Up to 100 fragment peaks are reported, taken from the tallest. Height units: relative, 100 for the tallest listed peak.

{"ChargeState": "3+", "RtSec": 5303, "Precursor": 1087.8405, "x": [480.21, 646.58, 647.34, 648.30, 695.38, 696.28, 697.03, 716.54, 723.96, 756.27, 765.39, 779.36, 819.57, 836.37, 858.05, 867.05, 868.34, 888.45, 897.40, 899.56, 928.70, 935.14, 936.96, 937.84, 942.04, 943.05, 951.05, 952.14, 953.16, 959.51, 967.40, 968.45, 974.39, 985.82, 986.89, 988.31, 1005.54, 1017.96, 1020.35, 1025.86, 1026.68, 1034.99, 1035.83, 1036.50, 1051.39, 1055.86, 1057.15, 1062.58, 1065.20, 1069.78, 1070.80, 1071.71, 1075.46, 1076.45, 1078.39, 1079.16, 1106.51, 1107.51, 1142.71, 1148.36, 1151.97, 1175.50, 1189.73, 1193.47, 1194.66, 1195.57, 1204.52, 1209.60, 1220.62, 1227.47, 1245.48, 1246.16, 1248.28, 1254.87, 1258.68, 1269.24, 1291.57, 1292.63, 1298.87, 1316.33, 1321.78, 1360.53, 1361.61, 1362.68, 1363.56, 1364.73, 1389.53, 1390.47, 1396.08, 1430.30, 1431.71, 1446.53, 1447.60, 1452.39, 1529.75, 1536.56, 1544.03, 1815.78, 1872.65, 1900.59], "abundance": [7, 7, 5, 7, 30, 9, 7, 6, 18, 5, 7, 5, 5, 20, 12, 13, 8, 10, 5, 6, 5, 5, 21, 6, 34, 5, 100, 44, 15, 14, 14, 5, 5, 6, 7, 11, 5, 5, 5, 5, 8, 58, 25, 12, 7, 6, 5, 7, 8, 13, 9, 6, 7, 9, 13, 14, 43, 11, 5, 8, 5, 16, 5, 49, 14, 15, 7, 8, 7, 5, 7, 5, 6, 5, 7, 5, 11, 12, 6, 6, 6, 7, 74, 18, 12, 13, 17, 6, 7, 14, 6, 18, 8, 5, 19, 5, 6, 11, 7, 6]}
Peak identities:
951.05  y18++
1361.61  b12
1034.99  y20++
1193.47  b10
1106.51  b9
942.04  y18-H2O++
695.38  y12++
936.96  b18++
836.37  y7
1529.75  b14
1362.68  b12 isotope
1446.53  y13
723.96  y13++
1389.53  y12
1175.50  b10-H2O
1195.57  y10
959.51  b8
967.40  y8
1194.66  b10 isotope
1430.30  b27++
867.05  y16++
1078.39  y21++
1364.73  b26++
1292.63  y11
858.05  y16-H2O++
1815.78  b17
1107.51  b9 isotope
888.45  b7
1148.36  b22++
1447.60  y13 isotope
648.30  y5
1396.08  y27++
1204.52  b23-H2O++
899.56  b17-H2O++
1390.47  y12 isotope
779.36  y6
968.45  y8 isotope
1151.97  y22++
Peptide: (+229.16)-GAINMGDAFSPAPAGTQGPPPMMGMNMNNR 99%
Mods: a TMT 6/10/11-plex tag on the N-terminus; Calculated monoisotopic mass: 3260.4860 Da; Bonds covered: 17 of 29; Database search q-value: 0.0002; Protein match: Paraspeckle component 1 (Pspc1, Q8R326); Measured neutral mass: 3260.500 Da

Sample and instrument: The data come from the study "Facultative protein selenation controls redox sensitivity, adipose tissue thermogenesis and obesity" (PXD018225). The sample was obtained from Mus musculus. The protein sample was treated with trypsin for digestion. MS instrument: LTQ Orbitrap Velos | fragmentation: CID. Expect fragment mass errors of up to 0.5 m/z.